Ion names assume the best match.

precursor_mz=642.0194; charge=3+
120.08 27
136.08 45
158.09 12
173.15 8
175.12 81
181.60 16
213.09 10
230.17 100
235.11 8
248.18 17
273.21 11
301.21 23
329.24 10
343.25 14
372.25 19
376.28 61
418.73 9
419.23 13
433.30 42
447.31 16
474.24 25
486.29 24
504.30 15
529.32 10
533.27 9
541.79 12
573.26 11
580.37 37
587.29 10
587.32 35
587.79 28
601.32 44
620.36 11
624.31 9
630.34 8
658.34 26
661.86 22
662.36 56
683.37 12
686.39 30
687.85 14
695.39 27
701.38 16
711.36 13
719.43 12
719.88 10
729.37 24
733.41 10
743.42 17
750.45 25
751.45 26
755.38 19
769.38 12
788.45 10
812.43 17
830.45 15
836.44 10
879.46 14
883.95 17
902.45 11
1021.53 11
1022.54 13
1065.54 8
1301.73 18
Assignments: 376.28 = y1, 433.30 = y2, 580.37 = y3, 695.39 = y4, 474.24 = b2, 587.32 = b3, 686.39 = b4, 743.42 = b5, 830.45 = b6, 812.43 = b6-H2O, 120.08 = F immonium, 230.17 = cleaved tag
Call: (tmt)-EDLVGSASGALDFGK(tmt)
P(correct): 0.99
Also possible: nothing close
Modifications: a TMT 6/10/11-plex tag on the N-terminus and a TMT 6/10/11-plex tag on K15
Chemical formula: C79[13C]8H140N18[15N]2O28
Precursor mass error: +0.5 ppm
Intensity explained: 32%
Cleavages seen: 9 of 14
Protein's organism: Rattus norvegicus
Observed mass: 1923.036 Da
Order taken from the database: E1-D2, A7-L11

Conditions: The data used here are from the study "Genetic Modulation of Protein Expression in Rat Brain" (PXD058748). This sample is of Rattus norvegicus origin. Recorded for this sample: material: whole brain. Digestion of the proteins employed trypsin. The spectra come from Orbitrap Fusion, and fragmentation was by HCD.